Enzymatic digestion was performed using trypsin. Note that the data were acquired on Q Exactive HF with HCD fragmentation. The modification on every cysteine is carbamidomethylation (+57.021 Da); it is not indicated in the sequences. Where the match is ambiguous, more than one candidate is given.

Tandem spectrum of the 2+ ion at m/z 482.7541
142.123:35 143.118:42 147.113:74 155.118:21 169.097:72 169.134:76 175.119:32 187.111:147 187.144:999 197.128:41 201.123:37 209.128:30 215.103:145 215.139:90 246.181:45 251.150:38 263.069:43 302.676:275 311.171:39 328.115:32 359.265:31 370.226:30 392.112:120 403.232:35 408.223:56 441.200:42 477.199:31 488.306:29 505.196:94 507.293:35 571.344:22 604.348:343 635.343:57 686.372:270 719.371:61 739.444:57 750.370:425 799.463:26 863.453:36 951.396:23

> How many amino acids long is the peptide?
Length: 8 residues.

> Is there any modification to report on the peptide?
Yes. What should be reported: oxidation on M4.

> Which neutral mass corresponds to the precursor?
Mass (neutral) 963.494 Da, computed as (m/z − 1.00728) × 2.

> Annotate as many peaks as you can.
mz,ion
147.113,y1 +K
246.181,y2 +V
359.265,y3 +L
488.306,y4 +E
635.343,y5 +M[Oxidation]
750.370,y6 +D
863.453,y7 +I
215.139,b2 +TI
477.199,b4 +DM[Oxidation]
571.344,y5-CH4SO
686.372,y6-CH4SO
197.128,b2-H2O
187.144,a2
263.069,internal DM[Oxidation]
392.112,internal DM[Oxidation]E
505.196,internal IDM[Oxidation]E

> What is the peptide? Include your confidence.
TIDM[Oxidation]ELVK
Probability correct: 99%
Alternatives: nothing close

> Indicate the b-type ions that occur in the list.
b2 and b4.

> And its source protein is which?
Transforming growth factor beta-1 proprotein (Tgfb1, P04202), residues 35 to 42.

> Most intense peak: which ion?
m/z 187.144 is identified as a2, representing the first 2 residues (TI), charge 1+, minus CO.